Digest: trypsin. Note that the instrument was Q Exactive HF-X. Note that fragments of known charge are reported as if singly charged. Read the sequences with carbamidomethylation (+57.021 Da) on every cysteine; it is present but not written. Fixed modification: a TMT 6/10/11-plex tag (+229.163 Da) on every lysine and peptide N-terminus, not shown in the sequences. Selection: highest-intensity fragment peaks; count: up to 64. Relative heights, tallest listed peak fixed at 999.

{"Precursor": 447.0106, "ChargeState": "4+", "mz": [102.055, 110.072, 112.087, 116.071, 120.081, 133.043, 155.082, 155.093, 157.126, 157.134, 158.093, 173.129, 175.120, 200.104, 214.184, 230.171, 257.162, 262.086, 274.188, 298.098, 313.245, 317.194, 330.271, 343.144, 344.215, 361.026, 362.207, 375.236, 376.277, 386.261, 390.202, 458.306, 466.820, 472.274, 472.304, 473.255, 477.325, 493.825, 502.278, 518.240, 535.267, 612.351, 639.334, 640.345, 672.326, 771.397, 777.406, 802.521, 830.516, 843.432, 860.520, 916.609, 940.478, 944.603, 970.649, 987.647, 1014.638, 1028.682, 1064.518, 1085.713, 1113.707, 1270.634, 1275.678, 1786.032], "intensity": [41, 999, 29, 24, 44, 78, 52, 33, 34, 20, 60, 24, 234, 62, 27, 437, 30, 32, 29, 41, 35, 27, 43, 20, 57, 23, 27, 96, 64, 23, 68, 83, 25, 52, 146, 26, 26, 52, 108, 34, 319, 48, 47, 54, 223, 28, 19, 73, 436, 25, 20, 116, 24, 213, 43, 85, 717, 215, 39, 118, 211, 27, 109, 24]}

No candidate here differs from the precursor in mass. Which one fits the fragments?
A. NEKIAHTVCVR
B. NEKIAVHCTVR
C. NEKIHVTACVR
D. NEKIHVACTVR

(B)

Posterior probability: 0.99
Assigned peaks:
mz,ion
175.120,y1
274.188,y2
375.236,y3
535.267,y4
672.326,y5
771.397,y6
344.215,b1
473.255,b2
830.516,b3
472.304,b4²⁺
1014.638,b5
1113.707,b6
158.093,y1-NH3
257.162,y2-NH3
518.240,y4-NH3
802.521,a3
1085.713,a6
262.086,internal CT
298.098,internal HC
102.055,imm(E)
110.072,imm(H)
112.087,imm(R-NH3)
133.043,imm(C(cam))
230.171,tag ion